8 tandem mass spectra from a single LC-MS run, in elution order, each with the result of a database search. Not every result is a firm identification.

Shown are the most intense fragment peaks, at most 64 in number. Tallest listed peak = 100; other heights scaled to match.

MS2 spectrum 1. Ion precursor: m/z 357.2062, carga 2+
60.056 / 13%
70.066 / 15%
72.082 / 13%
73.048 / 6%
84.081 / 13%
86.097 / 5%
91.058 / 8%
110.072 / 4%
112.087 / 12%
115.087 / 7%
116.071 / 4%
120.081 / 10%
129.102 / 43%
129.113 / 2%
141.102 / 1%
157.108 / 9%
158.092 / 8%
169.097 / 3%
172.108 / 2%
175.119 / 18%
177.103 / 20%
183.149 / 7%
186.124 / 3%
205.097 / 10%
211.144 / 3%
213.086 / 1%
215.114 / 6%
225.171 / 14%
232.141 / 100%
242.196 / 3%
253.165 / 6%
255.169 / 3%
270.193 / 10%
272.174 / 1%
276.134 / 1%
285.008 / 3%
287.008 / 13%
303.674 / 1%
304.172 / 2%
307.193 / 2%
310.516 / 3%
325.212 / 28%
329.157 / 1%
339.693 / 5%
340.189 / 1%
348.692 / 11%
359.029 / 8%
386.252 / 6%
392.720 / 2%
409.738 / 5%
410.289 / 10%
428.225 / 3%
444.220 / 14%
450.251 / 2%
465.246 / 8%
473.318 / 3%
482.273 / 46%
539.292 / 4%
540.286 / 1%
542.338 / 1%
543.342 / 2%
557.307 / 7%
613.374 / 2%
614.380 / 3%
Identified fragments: -
Possible peptides: none found

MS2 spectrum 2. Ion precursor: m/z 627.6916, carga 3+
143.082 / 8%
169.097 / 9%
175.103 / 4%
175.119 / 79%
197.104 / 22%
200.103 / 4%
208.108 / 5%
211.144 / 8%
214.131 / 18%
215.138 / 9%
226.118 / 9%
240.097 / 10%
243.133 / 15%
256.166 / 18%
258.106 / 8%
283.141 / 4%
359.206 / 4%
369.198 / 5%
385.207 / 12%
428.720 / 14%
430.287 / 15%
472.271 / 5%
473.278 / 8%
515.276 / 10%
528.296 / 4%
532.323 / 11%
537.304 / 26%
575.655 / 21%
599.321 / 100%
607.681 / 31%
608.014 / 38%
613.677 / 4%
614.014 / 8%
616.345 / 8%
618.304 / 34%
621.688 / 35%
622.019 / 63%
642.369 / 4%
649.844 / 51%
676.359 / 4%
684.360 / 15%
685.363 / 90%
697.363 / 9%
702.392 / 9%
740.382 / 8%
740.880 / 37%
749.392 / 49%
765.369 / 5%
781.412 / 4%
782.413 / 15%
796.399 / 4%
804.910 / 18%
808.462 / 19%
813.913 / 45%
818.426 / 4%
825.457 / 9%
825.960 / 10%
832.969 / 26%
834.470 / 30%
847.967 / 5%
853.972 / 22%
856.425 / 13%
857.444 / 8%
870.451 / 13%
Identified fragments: 175.119 -> y1, 622.019 -> precursor-NH3+++, 621.688 -> precursor-H2O+++, 834.470 -> y15++, 537.304 -> y9++, 197.104 -> b2-NH3, 853.972 -> b16++, 808.462 -> b8, 214.131 -> b2, 532.323 -> b10++, 825.960 -> y15-NH3++, 702.392 -> b14++, 818.426 -> y7, 528.296 -> y9-H2O++
Possible peptides:
#1 GRPAVVVEVRPGGEFRR	tentative
Another precursor seems to contribute: AALEQATPAGSATAPDVRR, 3+, precursor 628.00. Ions: 143.082 -> b2, 256.166 -> b3, 385.207 -> b4, 430.287 -> y3, 642.369 -> y5

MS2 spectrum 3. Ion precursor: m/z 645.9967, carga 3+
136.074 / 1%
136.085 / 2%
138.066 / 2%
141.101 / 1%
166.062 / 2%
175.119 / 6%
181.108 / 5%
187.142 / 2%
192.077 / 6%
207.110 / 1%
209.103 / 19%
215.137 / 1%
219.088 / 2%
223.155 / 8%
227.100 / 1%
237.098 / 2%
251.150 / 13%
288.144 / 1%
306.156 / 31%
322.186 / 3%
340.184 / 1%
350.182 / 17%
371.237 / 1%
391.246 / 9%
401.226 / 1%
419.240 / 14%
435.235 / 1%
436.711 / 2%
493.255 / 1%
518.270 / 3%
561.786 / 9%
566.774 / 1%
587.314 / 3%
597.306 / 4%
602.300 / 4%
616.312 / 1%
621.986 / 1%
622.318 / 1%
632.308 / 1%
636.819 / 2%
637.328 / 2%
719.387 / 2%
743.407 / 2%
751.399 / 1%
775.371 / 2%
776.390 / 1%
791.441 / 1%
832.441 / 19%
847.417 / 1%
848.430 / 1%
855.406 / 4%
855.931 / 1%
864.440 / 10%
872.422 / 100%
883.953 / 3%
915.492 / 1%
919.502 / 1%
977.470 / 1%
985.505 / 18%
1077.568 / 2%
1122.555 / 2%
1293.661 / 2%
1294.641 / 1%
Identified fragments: 872.422 -> b17-H2O++, 306.156 -> b3, 209.103 -> b2, 832.441 -> y16-CH4SO++, 864.440 -> y16++, 175.119 -> y1, 181.108 -> a2, 587.314 -> y5-CH4SO, 371.237 -> y3-CH4SO, 622.318 -> y17+++, 227.100 -> internal PE, 340.184 -> internal PEL, 435.235 -> y3, 855.931 -> y16-NH3++, 751.399 -> y14++, 288.144 -> b3-H2O
Possible peptides:
#1 AHPELVGGVGRPDTDLM[Oxidation]R	speculative

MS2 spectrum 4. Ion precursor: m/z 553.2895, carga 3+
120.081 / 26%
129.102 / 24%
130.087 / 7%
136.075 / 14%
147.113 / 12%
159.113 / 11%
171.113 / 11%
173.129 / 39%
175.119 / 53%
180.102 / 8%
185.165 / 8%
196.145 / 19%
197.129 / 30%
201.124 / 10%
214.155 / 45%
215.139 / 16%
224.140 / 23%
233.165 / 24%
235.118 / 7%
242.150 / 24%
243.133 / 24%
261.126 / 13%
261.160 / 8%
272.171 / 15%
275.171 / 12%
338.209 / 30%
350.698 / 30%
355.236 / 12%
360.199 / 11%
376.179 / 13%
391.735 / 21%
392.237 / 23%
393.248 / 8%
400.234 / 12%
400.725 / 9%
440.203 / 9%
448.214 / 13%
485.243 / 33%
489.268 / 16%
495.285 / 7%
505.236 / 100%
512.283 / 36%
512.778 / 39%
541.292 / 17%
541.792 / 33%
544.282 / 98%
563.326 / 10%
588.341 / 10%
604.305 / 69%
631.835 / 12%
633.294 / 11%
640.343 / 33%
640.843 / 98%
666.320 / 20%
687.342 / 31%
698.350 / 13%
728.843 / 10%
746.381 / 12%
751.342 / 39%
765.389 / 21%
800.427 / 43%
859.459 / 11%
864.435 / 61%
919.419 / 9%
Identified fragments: -
Possible peptides: no reliable match

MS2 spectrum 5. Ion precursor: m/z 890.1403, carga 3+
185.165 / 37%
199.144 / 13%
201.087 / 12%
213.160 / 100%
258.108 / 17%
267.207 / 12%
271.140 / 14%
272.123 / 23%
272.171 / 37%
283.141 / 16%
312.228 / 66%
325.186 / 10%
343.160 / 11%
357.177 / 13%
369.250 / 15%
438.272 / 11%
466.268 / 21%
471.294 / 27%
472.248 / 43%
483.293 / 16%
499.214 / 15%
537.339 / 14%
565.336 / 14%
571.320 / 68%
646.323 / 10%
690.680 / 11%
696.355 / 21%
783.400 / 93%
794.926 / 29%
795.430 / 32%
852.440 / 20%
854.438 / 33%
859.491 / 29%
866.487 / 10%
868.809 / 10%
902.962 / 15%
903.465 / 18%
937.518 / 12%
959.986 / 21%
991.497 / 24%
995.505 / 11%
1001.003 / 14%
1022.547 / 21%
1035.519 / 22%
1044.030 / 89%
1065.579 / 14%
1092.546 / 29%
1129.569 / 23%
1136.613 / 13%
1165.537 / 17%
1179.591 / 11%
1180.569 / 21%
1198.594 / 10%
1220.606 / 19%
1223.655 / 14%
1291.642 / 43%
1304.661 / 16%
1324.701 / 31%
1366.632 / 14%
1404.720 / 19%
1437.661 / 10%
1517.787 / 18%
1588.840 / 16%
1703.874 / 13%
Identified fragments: 213.160 -> b2, 783.400 -> y7, 571.320 -> y5, 312.228 -> b3, 1291.642 -> y12, 472.248 -> y4, 185.165 -> a2, 854.438 -> y8, 795.430 -> y15++ iso1, 794.926 -> y15++, 1092.546 -> y10, 991.497 -> y9, 1220.606 -> y11, 1404.720 -> y13, 1588.840 -> y15, 283.141 -> internal NPA, 369.250 -> internal LVVG, 271.140 -> internal VGN, 565.336 -> b6-NH3, 199.144 -> internal VV, 201.087 -> internal AE, 646.323 -> y12++
Possible peptides:
#1 VLVVGNPANTNALIAQTHAPDVPAER with an M+1 precursor	good
Modified residues: none | Calculated mass: 2666.4140 Da | Intensity explained: 49%

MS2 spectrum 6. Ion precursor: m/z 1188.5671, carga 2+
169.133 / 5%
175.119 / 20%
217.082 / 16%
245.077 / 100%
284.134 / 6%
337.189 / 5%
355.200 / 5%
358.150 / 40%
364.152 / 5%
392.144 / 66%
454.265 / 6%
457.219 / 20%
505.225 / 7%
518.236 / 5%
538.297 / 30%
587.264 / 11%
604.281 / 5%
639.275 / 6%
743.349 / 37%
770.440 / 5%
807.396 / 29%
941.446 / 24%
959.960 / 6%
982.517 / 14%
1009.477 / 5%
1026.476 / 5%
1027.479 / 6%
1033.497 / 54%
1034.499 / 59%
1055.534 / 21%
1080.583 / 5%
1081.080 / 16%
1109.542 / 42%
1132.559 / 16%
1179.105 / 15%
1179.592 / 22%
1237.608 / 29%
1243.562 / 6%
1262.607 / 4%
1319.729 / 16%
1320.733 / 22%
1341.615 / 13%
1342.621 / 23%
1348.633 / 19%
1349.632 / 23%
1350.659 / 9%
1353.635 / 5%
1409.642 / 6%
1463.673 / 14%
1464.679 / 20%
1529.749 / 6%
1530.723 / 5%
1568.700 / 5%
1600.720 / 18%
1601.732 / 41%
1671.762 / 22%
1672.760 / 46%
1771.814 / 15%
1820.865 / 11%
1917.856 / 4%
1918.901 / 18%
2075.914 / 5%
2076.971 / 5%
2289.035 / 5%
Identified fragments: -
Possible peptides: unassigned

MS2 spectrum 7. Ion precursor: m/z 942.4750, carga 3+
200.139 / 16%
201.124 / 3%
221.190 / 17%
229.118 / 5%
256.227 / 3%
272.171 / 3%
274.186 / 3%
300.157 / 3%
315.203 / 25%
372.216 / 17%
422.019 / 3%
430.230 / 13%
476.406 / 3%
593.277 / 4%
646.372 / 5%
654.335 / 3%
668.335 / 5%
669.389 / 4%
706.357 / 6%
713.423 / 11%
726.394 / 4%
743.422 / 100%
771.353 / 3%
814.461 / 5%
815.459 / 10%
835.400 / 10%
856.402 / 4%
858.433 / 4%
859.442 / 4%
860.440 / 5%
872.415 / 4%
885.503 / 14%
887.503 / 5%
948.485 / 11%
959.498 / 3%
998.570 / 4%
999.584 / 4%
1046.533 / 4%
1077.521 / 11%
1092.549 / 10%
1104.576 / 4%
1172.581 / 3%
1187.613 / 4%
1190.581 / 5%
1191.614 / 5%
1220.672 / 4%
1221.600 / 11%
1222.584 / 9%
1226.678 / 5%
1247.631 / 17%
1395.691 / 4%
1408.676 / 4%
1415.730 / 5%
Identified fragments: -
Possible peptides: unidentified

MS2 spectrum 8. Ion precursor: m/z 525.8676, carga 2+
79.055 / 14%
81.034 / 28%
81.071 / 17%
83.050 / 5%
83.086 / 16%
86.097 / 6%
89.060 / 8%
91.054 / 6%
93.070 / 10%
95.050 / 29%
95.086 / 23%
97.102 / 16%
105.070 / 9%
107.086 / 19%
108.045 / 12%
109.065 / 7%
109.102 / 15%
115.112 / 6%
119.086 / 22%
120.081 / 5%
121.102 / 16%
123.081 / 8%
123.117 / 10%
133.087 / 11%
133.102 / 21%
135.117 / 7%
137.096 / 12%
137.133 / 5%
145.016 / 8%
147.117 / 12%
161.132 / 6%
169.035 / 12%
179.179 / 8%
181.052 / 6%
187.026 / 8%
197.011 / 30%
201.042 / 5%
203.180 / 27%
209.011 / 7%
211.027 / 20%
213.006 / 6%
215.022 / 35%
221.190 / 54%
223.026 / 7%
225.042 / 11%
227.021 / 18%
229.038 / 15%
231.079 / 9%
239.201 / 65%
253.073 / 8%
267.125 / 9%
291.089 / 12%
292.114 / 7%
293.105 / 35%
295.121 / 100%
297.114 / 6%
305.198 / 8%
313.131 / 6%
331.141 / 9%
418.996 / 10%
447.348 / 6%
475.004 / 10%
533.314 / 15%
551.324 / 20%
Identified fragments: -
Possible peptides: no peptide assigned

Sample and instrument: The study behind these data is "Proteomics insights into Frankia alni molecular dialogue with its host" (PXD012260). The sample was taken from Frankia alni ACN14a. Experimental condition: strain: ACN14a. The enzyme used for digestion was trypsin. The spectra were recorded on Q Exactive.